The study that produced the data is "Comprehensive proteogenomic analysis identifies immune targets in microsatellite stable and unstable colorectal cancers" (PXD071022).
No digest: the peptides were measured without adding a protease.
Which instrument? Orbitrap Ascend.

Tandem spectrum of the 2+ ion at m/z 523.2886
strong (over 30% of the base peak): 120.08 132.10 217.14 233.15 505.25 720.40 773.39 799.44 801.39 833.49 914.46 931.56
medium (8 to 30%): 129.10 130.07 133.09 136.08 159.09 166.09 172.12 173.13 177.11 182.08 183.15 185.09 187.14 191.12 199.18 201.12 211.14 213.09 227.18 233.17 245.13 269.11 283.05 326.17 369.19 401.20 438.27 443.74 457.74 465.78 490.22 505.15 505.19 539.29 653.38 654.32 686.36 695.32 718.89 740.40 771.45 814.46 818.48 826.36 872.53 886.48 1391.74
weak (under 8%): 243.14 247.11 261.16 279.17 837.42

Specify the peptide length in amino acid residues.
9 residues.

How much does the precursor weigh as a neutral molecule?
It is 1044.563 Da, since (m/z − 1.00728) × 2 gives that value.

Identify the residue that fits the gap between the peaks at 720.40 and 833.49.
Gap of 113.09 observed, consistent with residue mass 113.08 for leucine or isoleucine (L/I).

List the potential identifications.
DPLGRDFLL
Chance of being right: 98%
Also possible: n/a

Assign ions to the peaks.
y(6) 720.40
Imm-F 120.08
b(7) 801.39
b(8) 914.46
y(7) 833.49
a(7) 773.39
y(1) 132.10
b(5) 539.29
a(2) 185.09
b(2) 213.09
int PLGRDF 686.36
b(3) 326.17
b(7)^2+ 401.20
y(2)-H2O 227.18
b(8)^2+ 457.74
b(6) 654.32
y(8)^2+ 465.78
a(8) 886.48

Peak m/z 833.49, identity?
The annotation at m/z 833.49 is y(7), which stands for the last 7 residues (LGRDFLL), charge 1+.